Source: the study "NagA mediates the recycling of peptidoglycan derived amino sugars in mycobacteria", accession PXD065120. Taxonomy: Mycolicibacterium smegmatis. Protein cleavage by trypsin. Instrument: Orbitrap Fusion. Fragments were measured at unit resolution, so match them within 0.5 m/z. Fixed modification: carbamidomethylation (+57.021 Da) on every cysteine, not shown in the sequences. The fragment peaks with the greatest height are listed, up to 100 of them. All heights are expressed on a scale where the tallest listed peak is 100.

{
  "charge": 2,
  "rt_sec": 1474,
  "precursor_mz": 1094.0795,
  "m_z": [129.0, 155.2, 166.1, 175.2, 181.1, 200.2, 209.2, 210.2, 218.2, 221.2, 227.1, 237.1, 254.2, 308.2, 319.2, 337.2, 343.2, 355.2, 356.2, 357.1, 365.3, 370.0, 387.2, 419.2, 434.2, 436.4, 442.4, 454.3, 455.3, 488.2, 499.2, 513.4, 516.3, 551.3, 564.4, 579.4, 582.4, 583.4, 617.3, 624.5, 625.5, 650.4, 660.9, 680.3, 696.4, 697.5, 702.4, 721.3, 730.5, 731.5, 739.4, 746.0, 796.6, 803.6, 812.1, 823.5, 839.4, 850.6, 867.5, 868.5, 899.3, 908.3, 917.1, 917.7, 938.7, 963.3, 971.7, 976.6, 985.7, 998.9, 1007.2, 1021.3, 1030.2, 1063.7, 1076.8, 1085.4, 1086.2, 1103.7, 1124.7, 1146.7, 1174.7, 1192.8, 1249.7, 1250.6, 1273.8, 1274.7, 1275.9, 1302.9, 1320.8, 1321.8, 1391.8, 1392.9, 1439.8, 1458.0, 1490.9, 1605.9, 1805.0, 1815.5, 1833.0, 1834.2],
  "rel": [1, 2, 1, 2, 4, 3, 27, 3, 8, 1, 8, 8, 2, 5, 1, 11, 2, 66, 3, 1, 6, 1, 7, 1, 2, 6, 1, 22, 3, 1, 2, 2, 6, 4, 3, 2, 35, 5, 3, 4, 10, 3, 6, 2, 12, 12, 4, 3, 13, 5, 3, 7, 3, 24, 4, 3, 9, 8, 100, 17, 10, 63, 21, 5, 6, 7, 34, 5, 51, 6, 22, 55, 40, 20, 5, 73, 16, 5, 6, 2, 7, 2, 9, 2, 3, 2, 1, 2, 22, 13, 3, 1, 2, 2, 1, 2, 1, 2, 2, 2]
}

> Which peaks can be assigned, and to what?
218.2 [y2] | 355.2 [y3] | 454.3 [y4] | 582.4 [y5] | 697.5 [y6] | 796.6 [y7] | 938.7 [y9] | 1124.7 [y11] | 1320.8 [y13] | 387.2 [b3] | 516.3 [b4] | 617.3 [b5] | 730.5 [b6] | 1063.7 [b9] | 1249.7 [b11] | 625.5 [b11²⁺] | 1391.8 [b13] | 696.4 [b13²⁺] | 1490.9 [b14] | 746.0 [b14²⁺] | 1605.9 [b15] | 803.6 [b15²⁺] | 917.1 [b17²⁺] | 985.7 [b18²⁺] | 1021.3 [b19²⁺] | 200.2 [y2-H2O] | 337.2 [y3-H2O] | 436.4 [y4-H2O] | 564.4 [y5-H2O] | 1007.2 [y19-H2O²⁺] | 499.2 [b4-NH3] | 1103.7 [b10-NH3] | 702.4 [a6] | 839.4 [a7] | 850.6 [y8-NH3 or b7-NH3] | 867.5 [y8 or b7] | 1085.4 [precursor-H2O²⁺] | 356.2 [y3 M+1] | 455.3 [y4 M+1] | 583.4 [y5 M+1] | 731.5 [b6 M+1] | 1250.6 [b11 M+1] | 1321.8 [y13 M+1] | 1392.9 [b13 M+1]

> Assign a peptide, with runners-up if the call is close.
- RTEETLHPVGEAAVDKVHAK: confident